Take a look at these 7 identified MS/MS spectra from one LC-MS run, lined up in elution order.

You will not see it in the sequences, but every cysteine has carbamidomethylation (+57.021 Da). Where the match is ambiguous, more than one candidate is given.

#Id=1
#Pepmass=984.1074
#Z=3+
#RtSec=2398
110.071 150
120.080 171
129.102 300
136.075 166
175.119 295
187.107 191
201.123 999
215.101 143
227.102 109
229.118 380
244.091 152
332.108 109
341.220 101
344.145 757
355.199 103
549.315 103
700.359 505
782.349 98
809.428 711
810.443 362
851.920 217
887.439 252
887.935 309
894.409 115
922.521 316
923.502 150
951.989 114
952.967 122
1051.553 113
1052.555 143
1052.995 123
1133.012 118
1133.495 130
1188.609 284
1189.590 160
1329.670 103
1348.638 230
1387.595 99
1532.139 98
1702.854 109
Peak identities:
imm. H: 110.07
imm. F: 120.08
imm. Y: 136.08
y(1): 175.12
DV-CO internal: 187.11
a(2): 201.12
DV internal: 215.10
PE internal: 227.10
b(2): 229.12
DQ internal: 244.09
SED internal: 332.11
b(3): 344.15
PEK internal: 355.20
y(4): 549.32
y(6): 809.43
y(13)++: 851.92
y(14)++: 887.44
y(14)++ M+1: 887.94
y(7): 922.52
y(8): 1051.55
y(8) M+1: 1052.56
y(17)++: 1053.00
y(18)++: 1133.01
y(9): 1188.61
y(10): 1348.64
y(13): 1702.85
Candidates: {"DIDVDQCSEDAPEKCHELPYFNIR": "high"}
Formula: C125H188N34O45S2
Calculated mass: 2949.2909 Da
Observed mass: 2949.300 Da

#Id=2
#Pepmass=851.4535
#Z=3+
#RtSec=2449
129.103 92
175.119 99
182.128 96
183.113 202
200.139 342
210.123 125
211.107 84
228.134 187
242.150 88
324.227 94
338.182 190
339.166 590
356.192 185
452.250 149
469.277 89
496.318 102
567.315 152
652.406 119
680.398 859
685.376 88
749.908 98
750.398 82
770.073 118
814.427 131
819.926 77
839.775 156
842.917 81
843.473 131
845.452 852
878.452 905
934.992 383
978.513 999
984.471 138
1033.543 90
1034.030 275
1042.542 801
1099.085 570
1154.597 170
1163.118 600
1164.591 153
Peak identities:
y(1): 175.12
a(2): 200.14
b(2)-H2O: 210.12
b(2)-NH3: 211.11
b(2): 228.13
QL internal: 242.15
b(3)-H2O: 338.18
b(3)-NH3: 339.17
b(3): 356.19
b(4)-NH3: 452.25
b(4): 469.28
y(13)++: 685.38
y(14)++: 749.91
y(15)++: 814.43
y(8): 843.47
p-H2O+++: 845.45
y(17)++: 878.45
y(18)++: 934.99
y(19)++: 978.51
y(20)-H2O++: 1033.54
y(20)-NH3++: 1034.03
y(20)++: 1042.54
y(21)++: 1099.09
y(22)-NH3++: 1154.60
y(22)++: 1163.12
Candidates: {"QVQLQSLGAEEAERGLSSGVLPQR": "fairly high"}
Formula: C107H182N34O38
Calculated mass: 2551.3354 Da
Observed mass: 2551.339 Da

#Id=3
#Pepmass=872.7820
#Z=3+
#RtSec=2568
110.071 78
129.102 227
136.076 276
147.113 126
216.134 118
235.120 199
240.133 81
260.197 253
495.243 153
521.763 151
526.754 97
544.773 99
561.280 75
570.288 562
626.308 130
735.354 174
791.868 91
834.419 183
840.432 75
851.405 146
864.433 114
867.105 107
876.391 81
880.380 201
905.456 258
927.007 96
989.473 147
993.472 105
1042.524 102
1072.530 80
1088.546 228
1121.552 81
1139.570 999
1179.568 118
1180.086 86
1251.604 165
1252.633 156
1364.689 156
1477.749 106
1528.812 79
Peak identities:
imm. H: 110.07
y(1)-H2O: 129.10
imm. Y: 136.08
y(1): 147.11
SK internal: 216.13
PH internal: 235.12
b(3)-H2O: 240.13
y(2): 260.20
b(9)++: 495.24
y(10)++: 521.76
b(10)++: 544.77
y(11)-H2O++: 561.28
y(11)++: 570.29
b(11)++: 626.31
y(7): 735.35
y(8): 834.42
p-NH3+++: 867.11
b(8): 876.39
y(9): 905.46
b(9): 989.47
y(10): 1042.52
y(19)++: 1072.53
b(10): 1088.55
b(21)++: 1121.55
y(11): 1139.57
y(21)++: 1180.09
b(11): 1251.60
y(12): 1252.63
b(12): 1364.69
b(13): 1477.75
y(14): 1528.81
Candidates: {"GSISKECNLVYLIPHAVGSSEDLK": "high"}
Formula: C114H186N30O38S
Calculated mass: 2615.3265 Da
Observed mass: 2615.324 Da

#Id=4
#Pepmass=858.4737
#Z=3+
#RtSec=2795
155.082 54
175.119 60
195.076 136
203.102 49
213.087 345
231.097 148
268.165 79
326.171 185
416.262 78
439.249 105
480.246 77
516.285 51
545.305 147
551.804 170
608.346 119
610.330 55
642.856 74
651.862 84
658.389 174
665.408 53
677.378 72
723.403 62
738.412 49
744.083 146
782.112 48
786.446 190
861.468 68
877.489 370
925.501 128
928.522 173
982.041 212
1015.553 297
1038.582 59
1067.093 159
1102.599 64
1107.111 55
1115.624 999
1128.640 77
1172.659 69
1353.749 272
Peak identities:
PG internal: 155.08
y(1): 175.12
a(2): 203.10
b(2)-H2O: 213.09
b(2): 231.10
LPG internal: 268.17
b(3)-H2O: 326.17
y(3): 416.26
b(5)-H2O: 480.25
y(4): 545.31
y(5): 658.39
PGLLQR internal: 665.41
y(13)++: 677.38
y(21)+++: 744.08
y(6): 786.45
y(16)++: 861.47
y(17)++: 925.50
y(8): 928.52
y(18)++: 982.04
y(9): 1015.55
y(19)++: 1038.58
y(20)++: 1067.09
y(21)-NH3++: 1107.11
y(21)++: 1115.62
y(10): 1128.64
y(13): 1353.75
Candidates: {"ETLPGLLQRPDPGALSAAQLEQLR": "high"}
Formula: C112H189N33O36
Calculated mass: 2572.3973 Da
Observed mass: 2572.399 Da

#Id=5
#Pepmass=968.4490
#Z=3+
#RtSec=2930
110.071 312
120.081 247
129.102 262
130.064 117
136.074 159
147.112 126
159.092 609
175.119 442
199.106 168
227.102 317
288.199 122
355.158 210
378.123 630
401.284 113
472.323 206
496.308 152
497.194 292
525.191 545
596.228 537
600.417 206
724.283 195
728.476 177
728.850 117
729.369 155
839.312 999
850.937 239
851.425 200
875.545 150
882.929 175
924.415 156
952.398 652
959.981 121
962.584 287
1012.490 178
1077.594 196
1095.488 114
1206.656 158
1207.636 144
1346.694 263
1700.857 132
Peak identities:
imm. H: 110.07
imm. F: 120.08
imm. W: 159.09
y(1): 175.12
PE-CO internal: 199.11
PE internal: 227.10
y(2): 288.20
PEQ internal: 355.16
y(3): 401.28
y(4): 472.32
y(5): 600.42
b(6)-NH3: 724.28
y(6): 728.48
b(7)-NH3: 839.31
y(7): 875.55
b(8)-NH3: 952.40
y(8): 962.58
y(9): 1077.59
y(10): 1206.66
Candidates: {"CPHFAQDLWPEQGMEDSFQKAILR": "fairly high"}
Formula: C129H191N35O38S2
Calculated mass: 2902.3531 Da
Observed mass: 2902.325 Da

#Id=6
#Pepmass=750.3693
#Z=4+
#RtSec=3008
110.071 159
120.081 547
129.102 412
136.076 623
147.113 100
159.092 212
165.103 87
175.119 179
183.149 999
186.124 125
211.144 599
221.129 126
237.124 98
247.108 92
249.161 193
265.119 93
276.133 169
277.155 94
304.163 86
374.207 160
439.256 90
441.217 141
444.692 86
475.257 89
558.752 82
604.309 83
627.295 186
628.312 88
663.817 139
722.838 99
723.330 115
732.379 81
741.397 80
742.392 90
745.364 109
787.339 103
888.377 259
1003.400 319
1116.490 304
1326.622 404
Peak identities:
imm. H: 110.07
imm. F: 120.08
imm. Y: 136.08
imm. W: 159.09
y(1): 175.12
a(2): 183.15
GK internal: 186.12
b(2): 211.14
YT-CO internal: 237.12
YT-H2O internal: 247.11
LY-CO internal: 249.16
YT internal: 265.12
FQ internal: 276.13
LY internal: 277.16
y(2): 304.16
b(3): 374.21
PILD internal: 439.26
y(3): 441.22
y(6)++: 444.69
b(4): 475.26
y(8)++: 558.75
b(5)-H2O: 604.31
y(4): 627.30
y(10)++: 663.82
b(6)-H2O: 732.38
y(5): 787.34
y(6): 888.38
y(7): 1003.40
y(8): 1116.49
y(10): 1326.62
Candidates: {"PLYTFQADFQGKLYPILDTCWHER": "high"}
Formula: C140H200N34O38S
Calculated mass: 2997.4483 Da
Observed mass: 2997.448 Da

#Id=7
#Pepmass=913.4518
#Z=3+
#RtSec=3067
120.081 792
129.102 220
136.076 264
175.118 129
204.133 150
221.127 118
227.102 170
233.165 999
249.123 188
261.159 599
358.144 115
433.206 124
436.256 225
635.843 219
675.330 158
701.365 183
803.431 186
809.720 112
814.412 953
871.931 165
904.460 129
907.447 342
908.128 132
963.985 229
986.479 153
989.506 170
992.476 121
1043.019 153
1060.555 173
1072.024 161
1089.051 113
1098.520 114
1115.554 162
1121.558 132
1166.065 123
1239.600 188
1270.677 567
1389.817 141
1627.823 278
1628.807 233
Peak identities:
imm. F: 120.08
y(1)-H2O: 129.10
y(2): 204.13
FT-CO internal: 221.13
PE internal: 227.10
a(2): 233.17
FT internal: 249.12
b(2): 261.16
PEM internal: 358.14
y(4): 433.21
y(11)++: 635.84
y(6): 675.33
y(12)++: 701.37
y(7): 803.43
y(14)++: 814.41
y(15)++: 871.93
y(16)++: 907.45
y(17)++: 963.99
y(8): 989.51
y(9): 1060.56
y(19)++: 1072.02
y(20)++: 1115.55
y(21)++: 1166.07
y(22)++: 1239.60
y(11): 1270.68
y(14): 1627.82
Candidates: {"FIFTSSEIADPEMPLAWKEINDGK": "high"}
Formula: C125H188N28O39S
Calculated mass: 2737.3309 Da
Observed mass: 2737.334 Da

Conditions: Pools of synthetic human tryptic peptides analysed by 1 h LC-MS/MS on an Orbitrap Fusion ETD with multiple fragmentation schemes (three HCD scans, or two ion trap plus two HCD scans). Sample details: run type: standard. Fragmentation technique: HCD. Sample: chemically synthesised peptides.